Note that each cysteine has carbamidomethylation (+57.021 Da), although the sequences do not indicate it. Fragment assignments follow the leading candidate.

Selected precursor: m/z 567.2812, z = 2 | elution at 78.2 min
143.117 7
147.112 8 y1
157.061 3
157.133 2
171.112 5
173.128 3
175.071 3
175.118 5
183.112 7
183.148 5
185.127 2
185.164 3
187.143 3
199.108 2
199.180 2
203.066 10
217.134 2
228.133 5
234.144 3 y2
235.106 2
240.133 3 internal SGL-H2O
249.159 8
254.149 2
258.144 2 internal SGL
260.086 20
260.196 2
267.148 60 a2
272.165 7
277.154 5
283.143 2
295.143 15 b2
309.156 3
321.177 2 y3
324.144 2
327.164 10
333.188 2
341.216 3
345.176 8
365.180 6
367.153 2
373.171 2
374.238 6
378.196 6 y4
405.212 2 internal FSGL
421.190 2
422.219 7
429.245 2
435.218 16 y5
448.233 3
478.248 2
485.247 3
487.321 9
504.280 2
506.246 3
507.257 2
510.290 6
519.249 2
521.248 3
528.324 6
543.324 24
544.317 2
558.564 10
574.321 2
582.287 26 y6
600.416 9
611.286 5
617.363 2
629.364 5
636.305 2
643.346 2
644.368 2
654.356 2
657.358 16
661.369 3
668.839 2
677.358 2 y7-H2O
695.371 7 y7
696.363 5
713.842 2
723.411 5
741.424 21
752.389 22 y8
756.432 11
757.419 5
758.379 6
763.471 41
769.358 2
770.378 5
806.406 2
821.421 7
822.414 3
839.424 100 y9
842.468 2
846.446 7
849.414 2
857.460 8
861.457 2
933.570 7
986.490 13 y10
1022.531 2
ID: FFSGLFGGSSK
Assignment confidence: strong
Elemental formula: C54H76N12O15 | Calculated monoisotopic mass: 1132.5553 Da | Precursor error: -6.6 ppm | Explained intensity: 39% | Cleavages seen: 10 of 10 | Species: Homo sapiens | Observed mass: 1132.548 Da

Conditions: The material is from Homo sapiens. Sample details: strain: NB4; material: cells; medium: RPMI-1640; method: label-free nanoLC-MS/MS, Q Exactive, Top10 HCD. Spectra were acquired by HCD fragmentation.